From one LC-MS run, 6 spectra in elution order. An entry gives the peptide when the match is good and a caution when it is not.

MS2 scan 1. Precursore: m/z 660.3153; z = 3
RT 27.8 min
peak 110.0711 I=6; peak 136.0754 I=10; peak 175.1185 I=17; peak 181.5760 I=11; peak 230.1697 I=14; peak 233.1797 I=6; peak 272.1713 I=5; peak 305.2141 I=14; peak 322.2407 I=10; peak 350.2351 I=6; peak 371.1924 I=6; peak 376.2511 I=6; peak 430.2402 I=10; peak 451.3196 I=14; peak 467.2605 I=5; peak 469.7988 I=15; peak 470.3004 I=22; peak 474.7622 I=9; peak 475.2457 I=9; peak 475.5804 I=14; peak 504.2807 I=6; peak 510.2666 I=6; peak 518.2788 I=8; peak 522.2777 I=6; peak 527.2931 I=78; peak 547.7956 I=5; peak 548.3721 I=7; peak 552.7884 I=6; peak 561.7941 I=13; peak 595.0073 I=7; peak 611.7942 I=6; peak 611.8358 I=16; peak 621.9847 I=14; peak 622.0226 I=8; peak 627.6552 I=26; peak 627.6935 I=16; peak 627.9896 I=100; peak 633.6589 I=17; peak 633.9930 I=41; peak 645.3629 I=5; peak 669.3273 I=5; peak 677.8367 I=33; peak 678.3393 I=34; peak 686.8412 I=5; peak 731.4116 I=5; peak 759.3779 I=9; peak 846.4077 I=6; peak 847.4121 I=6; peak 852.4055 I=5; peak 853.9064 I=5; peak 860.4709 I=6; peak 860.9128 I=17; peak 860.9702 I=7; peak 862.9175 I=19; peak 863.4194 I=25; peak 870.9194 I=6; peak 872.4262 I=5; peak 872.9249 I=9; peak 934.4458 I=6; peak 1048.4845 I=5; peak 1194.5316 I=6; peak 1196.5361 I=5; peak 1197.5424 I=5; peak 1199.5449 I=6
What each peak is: 175.1185 is y1 +R, 430.2402 is y4 +PTG, 527.2931 is y5 +P, 474.7622 is b6^2, 518.2788 is b7^2 +S, 561.7941 is b8^2 +S, 510.2666 is y5-NH3, 759.3779 is y7-H3PO4, 846.4077 is y8-H3PO4, 645.3629 is b3-NH3, 552.7884 is b8-H2O^2, 677.8367 is b10-H3PO4^2, 627.6552 is precursor-H3PO4^3, 136.0754 is Y immonium, 305.2141 is tag ion, 678.3393 is b10-H3PO4^2 M+1, 847.4121 is y8-H3PO4 M+1
Putative IDs: {"[TMTpro]-RSNATNSSYS[Phospho]PPTGR": "probable, 85%"}
Modified residues: a TMTpro tag on the N-terminus and phosphorylation on S10; Monoisotopic mass: 1977.9230 Da; Share of listed intensity explained: 34%; Observed mass: 1977.924 Da

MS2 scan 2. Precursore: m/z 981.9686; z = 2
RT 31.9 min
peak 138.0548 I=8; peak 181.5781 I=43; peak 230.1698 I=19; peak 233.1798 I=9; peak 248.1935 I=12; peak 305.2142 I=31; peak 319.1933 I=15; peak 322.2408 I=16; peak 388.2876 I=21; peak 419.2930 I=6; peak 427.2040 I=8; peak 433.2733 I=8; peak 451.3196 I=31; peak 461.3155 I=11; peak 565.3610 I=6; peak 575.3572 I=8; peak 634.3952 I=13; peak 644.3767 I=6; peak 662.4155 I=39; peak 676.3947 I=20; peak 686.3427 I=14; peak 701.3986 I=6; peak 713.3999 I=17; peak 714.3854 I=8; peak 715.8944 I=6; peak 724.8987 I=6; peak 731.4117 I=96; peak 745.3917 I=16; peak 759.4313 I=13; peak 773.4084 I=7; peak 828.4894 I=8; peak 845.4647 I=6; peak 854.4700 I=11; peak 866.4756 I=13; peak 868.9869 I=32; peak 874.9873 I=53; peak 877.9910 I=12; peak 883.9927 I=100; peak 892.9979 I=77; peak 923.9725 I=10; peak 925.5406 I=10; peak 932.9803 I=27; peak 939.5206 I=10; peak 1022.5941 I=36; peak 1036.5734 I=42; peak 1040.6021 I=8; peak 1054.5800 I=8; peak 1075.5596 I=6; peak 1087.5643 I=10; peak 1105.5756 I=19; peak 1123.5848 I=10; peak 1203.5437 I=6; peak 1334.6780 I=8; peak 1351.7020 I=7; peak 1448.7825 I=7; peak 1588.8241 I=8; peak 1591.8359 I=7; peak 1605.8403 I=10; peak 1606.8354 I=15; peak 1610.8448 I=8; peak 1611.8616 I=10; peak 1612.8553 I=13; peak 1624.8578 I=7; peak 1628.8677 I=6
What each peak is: 451.3196 is y1 +K[TMTpro], 461.3155 is b1 +[TMTpro]-R, 575.3572 is b2 +N, 866.4756 is b4 +QY, 932.9803 is precursor-H3PO4^2, 305.2142 is tag ion
Putative IDs: {"[TMTpro]-RNQYQS[Phospho]SS[Phospho]PK[TMTpro]": "uncertain, 55%", "[TMTpro]-RNQYQSS[Phospho]S[Phospho]PK[TMTpro]": "outside chance, 25%", "[TMTpro]-RNQYQS[Phospho]S[Phospho]SPK[TMTpro]": "outside chance, 10%"}
The peaks do not settle the modification site.
Observed mass: 1961.923 Da

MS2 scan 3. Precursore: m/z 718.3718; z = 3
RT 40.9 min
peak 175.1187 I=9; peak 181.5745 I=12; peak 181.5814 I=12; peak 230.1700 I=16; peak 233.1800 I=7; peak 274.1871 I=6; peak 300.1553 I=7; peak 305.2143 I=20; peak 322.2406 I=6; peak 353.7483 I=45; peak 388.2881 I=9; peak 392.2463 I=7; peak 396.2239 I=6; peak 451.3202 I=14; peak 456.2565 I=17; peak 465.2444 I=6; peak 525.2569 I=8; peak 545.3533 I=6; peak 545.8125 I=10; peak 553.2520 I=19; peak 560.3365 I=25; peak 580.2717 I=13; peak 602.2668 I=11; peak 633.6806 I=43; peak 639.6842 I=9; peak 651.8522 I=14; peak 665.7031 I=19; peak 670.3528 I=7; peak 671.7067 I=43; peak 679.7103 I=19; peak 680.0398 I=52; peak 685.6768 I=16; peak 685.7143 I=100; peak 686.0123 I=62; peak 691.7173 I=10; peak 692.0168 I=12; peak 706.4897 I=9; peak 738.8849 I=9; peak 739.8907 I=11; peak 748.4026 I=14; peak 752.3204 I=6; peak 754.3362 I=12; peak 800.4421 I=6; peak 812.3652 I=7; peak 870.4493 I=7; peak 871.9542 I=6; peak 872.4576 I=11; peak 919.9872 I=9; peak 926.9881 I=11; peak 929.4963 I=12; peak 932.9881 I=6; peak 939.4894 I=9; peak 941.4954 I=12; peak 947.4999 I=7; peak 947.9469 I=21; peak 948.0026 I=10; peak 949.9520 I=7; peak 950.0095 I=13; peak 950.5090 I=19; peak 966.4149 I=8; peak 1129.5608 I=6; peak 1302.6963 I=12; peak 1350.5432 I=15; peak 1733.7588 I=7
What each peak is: 175.1187 is y1 +R, 456.2565 is y4 +PPS, 1129.5608 is y10, 748.4026 is y13^2 +PLR, 392.2463 is b1 +[TMTpro]-S, 739.8907 is y13-NH3^2, 560.3365 is b3-H3PO4, 800.4421 is b12-H3PO4^2, 685.7143 is precursor-H3PO4^3, 305.2143 is tag ion
Putative IDs: {"[TMTpro]-SVS[Phospho]PLRSETEARPPSR": "probable, 90%"}
Modified residues: a TMTpro tag on the N-terminus and phosphorylation on S3; Monoisotopic mass: 2152.0962 Da; Share of listed intensity explained: 22%; Observed mass: 2152.094 Da

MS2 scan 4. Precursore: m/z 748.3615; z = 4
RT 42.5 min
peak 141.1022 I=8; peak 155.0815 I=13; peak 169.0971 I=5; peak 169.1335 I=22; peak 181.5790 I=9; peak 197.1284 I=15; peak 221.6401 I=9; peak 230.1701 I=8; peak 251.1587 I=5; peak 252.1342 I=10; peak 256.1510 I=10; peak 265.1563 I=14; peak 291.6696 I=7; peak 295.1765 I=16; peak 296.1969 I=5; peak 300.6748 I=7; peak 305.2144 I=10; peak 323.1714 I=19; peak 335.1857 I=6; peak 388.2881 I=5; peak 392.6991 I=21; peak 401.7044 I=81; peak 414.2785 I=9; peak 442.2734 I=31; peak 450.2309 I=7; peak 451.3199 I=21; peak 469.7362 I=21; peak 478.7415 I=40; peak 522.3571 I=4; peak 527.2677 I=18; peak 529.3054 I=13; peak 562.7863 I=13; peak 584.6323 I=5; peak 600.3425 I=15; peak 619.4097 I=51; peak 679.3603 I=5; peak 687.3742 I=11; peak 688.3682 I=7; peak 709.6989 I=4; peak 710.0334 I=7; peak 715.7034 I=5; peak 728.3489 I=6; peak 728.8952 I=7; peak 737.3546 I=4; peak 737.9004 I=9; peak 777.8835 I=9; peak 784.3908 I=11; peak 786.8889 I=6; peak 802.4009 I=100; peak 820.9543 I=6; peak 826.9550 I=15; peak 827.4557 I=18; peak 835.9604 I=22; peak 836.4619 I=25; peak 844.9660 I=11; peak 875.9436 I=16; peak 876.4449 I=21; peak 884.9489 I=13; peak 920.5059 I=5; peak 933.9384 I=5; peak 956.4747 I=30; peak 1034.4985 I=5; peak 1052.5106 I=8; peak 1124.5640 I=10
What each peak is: 451.3199 is y1 +K[TMTpro], 522.3571 is y2 +A, 619.4097 is y3 +P, 933.9384 is y14^2, 442.2734 is b1 +[TMTpro]-H, 221.6401 is b1^2, 529.3054 is b2 +S, 265.1563 is b2^2, 600.3425 is b3 +A, 300.6748 is b3^2, 687.3742 is b4 +S, 802.4009 is b5 +D, 401.7044 is b5^2, 450.2309 is b6^2 +P, 956.4747 is b7 +G, 478.7415 is b7^2, 527.2677 is b8^2 +P, 1124.5640 is b9 +A, 562.7863 is b9^2, 737.3546 is y11-H3PO4^2, 786.8889 is y12-H3PO4^2, 884.9489 is y14-H3PO4^2, 256.1510 is b2-H2O^2, 291.6696 is b3-H2O^2, 335.1857 is b4-H2O^2, 784.3908 is b5-H2O, 392.6991 is b5-H2O^2, 469.7362 is b7-H2O^2, 414.2785 is a1, 141.1022 is internal PA-CO, 155.0815 is internal PG, 169.0971 is internal PA, 169.1335 is internal PV-CO, 197.1284 is internal PV, 252.1342 is internal PGP, 296.1969 is internal PVV, 323.1714 is internal PGPA, 305.2144 is tag ion
Putative IDs: {"[TMTpro]-HSASDPGPAPVVNSSS[Phospho]RSSS[Phospho]PAK[TMTpro]": "outside chance, 15%", "[TMTpro]-HSASDPGPAPVVNSSSRS[Phospho]SS[Phospho]PAK[TMTpro]": "outside chance, 15%", "[TMTpro]-HSASDPGPAPVVNSS[Phospho]SRSSS[Phospho]PAK[TMTpro]": "outside chance, 15%", "[TMTpro]-HSASDPGPAPVVNS[Phospho]SSRSSS[Phospho]PAK[TMTpro]": "outside chance, 15%"}
The peaks do not settle the modification site.
Observed mass: 2989.417 Da

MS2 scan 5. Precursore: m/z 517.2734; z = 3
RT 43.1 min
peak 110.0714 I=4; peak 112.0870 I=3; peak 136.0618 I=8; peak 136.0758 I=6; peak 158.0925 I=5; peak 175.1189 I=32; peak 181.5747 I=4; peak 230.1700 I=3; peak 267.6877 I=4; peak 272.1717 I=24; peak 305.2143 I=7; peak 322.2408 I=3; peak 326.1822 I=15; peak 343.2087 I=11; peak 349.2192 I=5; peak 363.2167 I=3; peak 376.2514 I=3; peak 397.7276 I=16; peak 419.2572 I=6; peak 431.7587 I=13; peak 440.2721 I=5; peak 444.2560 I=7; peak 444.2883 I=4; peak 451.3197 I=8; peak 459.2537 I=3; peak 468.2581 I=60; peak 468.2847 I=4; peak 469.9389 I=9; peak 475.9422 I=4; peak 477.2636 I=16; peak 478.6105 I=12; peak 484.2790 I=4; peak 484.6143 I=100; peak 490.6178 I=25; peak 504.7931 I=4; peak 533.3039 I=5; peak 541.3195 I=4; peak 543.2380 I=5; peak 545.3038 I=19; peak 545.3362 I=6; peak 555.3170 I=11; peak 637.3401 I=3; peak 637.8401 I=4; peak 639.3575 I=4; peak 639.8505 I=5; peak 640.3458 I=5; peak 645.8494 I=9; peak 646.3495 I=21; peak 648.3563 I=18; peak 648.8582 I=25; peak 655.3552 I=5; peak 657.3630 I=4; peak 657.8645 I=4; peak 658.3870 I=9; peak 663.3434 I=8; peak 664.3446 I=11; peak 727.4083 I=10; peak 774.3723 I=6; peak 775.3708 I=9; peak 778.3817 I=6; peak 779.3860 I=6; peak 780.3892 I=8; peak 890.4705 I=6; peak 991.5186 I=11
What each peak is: 175.1189 is y1 +R, 343.2087 is y3 +PA, 444.2560 is y4 +T, 545.3038 is y5 +T, 658.3870 is y6 +L, 363.2167 is b3^2 +[TMTpro]-RTY, 158.0925 is y1-NH3, 326.1822 is y3-NH3, 727.4083 is y7-H3PO4, 890.4705 is y8-H3PO4, 991.5186 is y9-H3PO4, 545.3362 is b2-NH3, 397.7276 is b4-H3PO4^2, 504.7931 is b6-H3PO4^2, 555.3170 is b7-H3PO4^2, 639.3575 is b9-H3PO4^2, 484.6143 is precursor-H3PO4^3, 112.0870 is R-NH3 immonium, 136.0758 is Y immonium, 305.2143 is tag ion
Putative IDs: {"[TMTpro]-RTYS[Phospho]LTTPAR": "secure, 99%"}
Modified residues: a TMTpro tag on the N-terminus and phosphorylation on S4; Monoisotopic mass: 1548.7986 Da; Share of listed intensity explained: 41%; Observed mass: 1548.798 Da

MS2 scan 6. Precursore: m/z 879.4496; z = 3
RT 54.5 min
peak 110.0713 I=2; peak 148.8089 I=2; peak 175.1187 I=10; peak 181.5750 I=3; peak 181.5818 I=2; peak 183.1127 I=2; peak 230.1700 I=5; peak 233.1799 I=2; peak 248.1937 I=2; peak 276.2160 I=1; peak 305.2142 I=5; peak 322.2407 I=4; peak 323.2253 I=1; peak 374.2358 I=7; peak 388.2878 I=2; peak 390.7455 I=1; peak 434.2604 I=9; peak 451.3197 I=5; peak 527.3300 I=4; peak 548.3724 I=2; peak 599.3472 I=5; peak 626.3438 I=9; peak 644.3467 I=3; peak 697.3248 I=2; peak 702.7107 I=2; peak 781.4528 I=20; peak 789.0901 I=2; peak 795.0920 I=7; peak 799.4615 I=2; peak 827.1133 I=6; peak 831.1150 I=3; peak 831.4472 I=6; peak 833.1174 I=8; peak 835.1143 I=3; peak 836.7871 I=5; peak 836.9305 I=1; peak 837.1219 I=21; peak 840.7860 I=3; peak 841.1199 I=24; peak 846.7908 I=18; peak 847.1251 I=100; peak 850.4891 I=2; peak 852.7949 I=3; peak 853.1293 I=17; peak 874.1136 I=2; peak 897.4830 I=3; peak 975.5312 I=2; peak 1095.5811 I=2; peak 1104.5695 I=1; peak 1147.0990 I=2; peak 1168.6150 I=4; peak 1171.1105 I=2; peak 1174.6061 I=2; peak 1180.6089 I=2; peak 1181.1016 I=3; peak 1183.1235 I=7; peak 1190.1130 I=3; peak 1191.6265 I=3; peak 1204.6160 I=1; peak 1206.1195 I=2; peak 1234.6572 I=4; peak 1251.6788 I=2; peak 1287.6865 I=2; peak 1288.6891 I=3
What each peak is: 175.1187 is y1 +R, 527.3300 is y5, 390.7455 is y7^2 +PR, 1251.6788 is y12, 626.3438 is y12^2, 434.2604 is b1 +[TMTpro]-E, 850.4891 is y8-NH3, 1234.6572 is y12-NH3, 1287.6865 is b9-H3PO4, 644.3467 is b9-H3PO4^2, 1147.0990 is b19-H3PO4^2, 846.7908 is precursor-H3PO4^3, 305.2142 is tag ion
Putative IDs: {"[TMTpro]-ES[Phospho]SREALVEPASESPRPALAR": "uncertain, 45%", "[TMTpro]-ESS[Phospho]REALVEPASESPRPALAR": "uncertain, 45%"}
The peaks do not settle the modification site.
Observed mass: 2635.327 Da

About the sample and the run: Species of origin: Mus musculus. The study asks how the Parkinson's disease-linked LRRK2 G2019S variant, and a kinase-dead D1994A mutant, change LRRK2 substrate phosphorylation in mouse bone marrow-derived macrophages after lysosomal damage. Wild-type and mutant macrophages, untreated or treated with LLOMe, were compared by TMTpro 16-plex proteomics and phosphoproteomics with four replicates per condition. Sample conditions: material: bone marrow-derived macrophages. The protease here was trypsin. Fragmentation by HCD; spectra measured on Orbitrap Eclipse.